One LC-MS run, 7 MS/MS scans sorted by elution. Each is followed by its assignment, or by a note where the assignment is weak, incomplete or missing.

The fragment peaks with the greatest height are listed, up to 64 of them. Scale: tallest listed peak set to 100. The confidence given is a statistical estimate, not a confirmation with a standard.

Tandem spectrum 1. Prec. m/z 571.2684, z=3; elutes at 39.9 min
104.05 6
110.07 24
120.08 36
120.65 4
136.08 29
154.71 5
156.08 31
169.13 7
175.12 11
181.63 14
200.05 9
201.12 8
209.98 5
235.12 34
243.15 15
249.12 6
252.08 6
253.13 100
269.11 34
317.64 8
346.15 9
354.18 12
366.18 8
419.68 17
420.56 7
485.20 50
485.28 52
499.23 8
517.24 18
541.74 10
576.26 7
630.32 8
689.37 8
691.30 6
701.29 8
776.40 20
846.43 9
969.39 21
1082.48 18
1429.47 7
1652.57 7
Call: MHVEHGYDLIYTPH
Chance of being right: 99%
Runners-up: none found
Monoisotopic mass: 1710.7824 Da | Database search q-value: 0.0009 | Measured neutral mass: 1710.783 Da
Peak assignments:
imm. M: 104.05
imm. H: 110.07
imm. Y: 136.08
y1: 156.08
y2-H2O: 235.12
y2: 253.13
b2: 269.11
b5++: 317.64
b6++: 346.15
y3: 354.18
int. HVE: 366.18
b8++: 485.20
y4-H2O: 499.23
y4: 517.24
b9++: 541.74
y5: 630.32
b6: 691.30
b8: 969.39
b9: 1082.48

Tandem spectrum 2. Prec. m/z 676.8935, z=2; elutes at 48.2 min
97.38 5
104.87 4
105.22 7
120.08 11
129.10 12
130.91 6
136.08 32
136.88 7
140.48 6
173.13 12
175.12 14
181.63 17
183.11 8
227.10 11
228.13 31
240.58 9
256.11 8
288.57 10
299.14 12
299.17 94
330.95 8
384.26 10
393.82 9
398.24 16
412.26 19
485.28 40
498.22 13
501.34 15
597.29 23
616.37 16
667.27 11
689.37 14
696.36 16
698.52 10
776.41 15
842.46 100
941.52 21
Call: INALVPEN(deam)GVVVK
Chance of being right: 98%
Runners-up: none found
Monoisotopic mass: 1351.7711 Da | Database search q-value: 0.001 | Measured neutral mass: 1351.772 Da
Peak assignments:
y1-H2O: 129.10
int. PE: 227.10
b2: 228.13
b3: 299.17
a4: 384.26
int. NALV: 398.24
b4: 412.26
y5: 501.34
int. PEN(deam)GVV: 597.29
y6: 616.37
y8: 842.46
y9: 941.52

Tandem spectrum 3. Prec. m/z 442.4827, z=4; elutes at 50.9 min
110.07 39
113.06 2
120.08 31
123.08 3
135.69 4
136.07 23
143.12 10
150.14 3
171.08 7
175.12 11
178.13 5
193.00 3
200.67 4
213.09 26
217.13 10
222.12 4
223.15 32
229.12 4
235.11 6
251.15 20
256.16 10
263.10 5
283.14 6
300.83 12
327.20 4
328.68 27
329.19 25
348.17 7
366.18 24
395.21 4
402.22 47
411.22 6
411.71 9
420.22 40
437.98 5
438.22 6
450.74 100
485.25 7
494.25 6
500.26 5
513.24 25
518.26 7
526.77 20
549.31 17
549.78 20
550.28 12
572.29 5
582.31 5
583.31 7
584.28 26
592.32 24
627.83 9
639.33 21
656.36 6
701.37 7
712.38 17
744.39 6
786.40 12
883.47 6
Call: HIDFALT(-h2o)SPFGGGRPGR
Chance of being right: 65%
Runners-up: HIDFALTS(-h2o)PFGGGRPGR, 20%
Source protein: Small ribosomal subunit protein uS4z (RPS9B, Q9LXG1) | Location: 157-173 | Measured neutral mass: 1765.902 Da
Peak assignments under the best match:
imm. H: 110.07
imm. F: 120.08
int. T(-h2o)S: 171.08
y1: 175.12
a2: 223.15
int. ID: 229.12
int. DF-CO: 235.11
b2: 251.15
int. DF: 263.10
y9+++: 300.83
y7++: 328.68
y3: 329.19
b3-H2O: 348.17
b3: 366.18
y12+++: 395.21
y8++: 402.22
precursor-H2O++++: 437.98
precursor-NH3++++: 438.22
y9++: 450.74
y10-H2O++: 485.25
y10++: 494.25
b4: 513.24
y11-H2O++: 526.77
y6-NH3: 582.31
y12-H2O++: 583.31
b5: 584.28
y12++: 592.32
y13++: 627.83
y7-NH3: 639.33
y7: 656.36
y14++: 701.37
y8-NH3: 786.40

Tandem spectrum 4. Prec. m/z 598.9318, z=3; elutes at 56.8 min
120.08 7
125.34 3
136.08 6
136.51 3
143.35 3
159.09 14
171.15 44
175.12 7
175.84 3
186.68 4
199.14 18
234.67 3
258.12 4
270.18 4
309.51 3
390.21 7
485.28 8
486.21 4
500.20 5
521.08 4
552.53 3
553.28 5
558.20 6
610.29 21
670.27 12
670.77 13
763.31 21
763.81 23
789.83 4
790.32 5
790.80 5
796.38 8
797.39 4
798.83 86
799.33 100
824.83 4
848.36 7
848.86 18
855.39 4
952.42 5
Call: VVAWYDNEWGYSQR and a sodium ion in place of a proton (+21.982 Da), position not fixed by the fragments
Chance of being right: 90%
Runners-up: none found
Measured neutral mass: 1793.774 Da
Peak assignments:
imm. Y: 136.08
imm. W: 159.09
a2: 171.15
y1: 175.12
b2: 199.14
int. AW: 258.12
b3: 270.18
y3: 390.21
y4: 553.28
int. AWYD(na): 558.20
y5: 610.29
y10++: 670.27
y11++: 763.31
y11++ M+1: 763.81
y12-H2O++: 789.83
y12-NH3++: 790.32
y6: 796.38
y12++: 798.83
y12++ M+1: 799.33
y13++: 848.36

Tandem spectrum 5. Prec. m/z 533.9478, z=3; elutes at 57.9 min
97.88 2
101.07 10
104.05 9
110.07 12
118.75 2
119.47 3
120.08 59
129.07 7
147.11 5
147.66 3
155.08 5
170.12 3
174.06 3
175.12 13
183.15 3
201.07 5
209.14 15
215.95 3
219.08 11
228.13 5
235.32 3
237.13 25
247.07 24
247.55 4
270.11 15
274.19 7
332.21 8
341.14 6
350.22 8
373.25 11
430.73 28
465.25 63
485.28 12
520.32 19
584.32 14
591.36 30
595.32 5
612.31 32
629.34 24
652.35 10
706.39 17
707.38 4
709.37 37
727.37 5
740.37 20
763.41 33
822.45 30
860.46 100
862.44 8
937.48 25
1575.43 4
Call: HVLDFQPGDAFVVR
Chance of being right: 99%
Runners-up: none found
Monoisotopic mass: 1598.8205 Da | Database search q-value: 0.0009 | Measured neutral mass: 1598.822 Da
Peak assignments:
imm. Q: 101.07
imm. H: 110.07
imm. F: 120.08
int. PG: 155.08
y1: 175.12
a2: 209.14
b2: 237.13
int. PGD: 270.11
y2: 274.19
b3-H2O: 332.21
int. PGDA: 341.14
b3: 350.22
y3: 373.25
y8++: 430.73
b4: 465.25
y4: 520.32
a5: 584.32
y5: 591.36
b5: 612.31
y6: 706.39
b6: 740.37
y7: 763.41
y8: 860.46

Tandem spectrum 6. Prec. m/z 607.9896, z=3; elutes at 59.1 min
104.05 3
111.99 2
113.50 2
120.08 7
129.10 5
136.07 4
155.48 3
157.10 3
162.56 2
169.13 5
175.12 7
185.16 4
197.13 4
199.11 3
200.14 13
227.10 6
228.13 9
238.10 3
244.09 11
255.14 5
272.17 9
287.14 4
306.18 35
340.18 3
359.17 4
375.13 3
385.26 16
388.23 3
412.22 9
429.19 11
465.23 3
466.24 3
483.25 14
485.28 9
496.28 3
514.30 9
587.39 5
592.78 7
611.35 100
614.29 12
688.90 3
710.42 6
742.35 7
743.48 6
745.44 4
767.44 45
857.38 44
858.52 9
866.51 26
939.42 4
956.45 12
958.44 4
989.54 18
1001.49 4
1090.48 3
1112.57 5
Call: PVSQAMQDVVGVPEIPR
Chance of being right: 99%
Runners-up: none found
Monoisotopic mass: 1820.9455 Da | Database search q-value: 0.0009 | Measured neutral mass: 1820.947 Da
Peak assignments:
imm. M: 104.05
int. VG-CO: 129.10
int. VG: 157.10
a2: 169.13
y1: 175.12
b2: 197.13
int. PE-CO: 199.11
int. PE: 227.10
int. QD: 244.09
y2-NH3: 255.14
y2: 272.17
int. SQA: 287.14
y5++: 306.18
y3: 385.26
b4: 412.22
b5: 483.25
y4: 514.30
y5: 611.35
b6: 614.29
y6: 710.42
b7: 742.35
y7: 767.44
b8: 857.38
y8: 866.51
b9-NH3: 939.42
b9: 956.45

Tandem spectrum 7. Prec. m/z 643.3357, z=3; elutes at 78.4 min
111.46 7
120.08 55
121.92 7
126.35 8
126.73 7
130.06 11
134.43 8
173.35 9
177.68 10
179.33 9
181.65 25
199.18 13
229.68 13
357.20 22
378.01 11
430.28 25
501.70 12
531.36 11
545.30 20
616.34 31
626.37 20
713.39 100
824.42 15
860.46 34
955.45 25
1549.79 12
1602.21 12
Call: LLDDPNVGMLFPADAIAR
Chance of being right: 45%
Runners-up: LLDDPNVGMIFPADAIAR, 45%
Measured neutral mass: 1926.985 Da
Peak assignments under the best match:
imm. F: 120.08
a2: 199.18
y7++: 357.20
y4: 430.28
y5: 545.30
y6: 616.34
y7: 713.39
b8: 824.42
y8: 860.46
b9: 955.45

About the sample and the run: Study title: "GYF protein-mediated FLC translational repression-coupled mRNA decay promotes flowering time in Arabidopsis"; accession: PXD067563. Sampled organism(s): Arabidopsis thaliana. The sample: material: seedlings; time: 1 week old; genotype: wild type; treatment: GFP-Trap pull-down; extract: GFP-Trap immunoprecipitate, on-bead digest. Protease for the digest: trypsin. Note that the data were acquired on Orbitrap Eclipse with HCD fragmentation.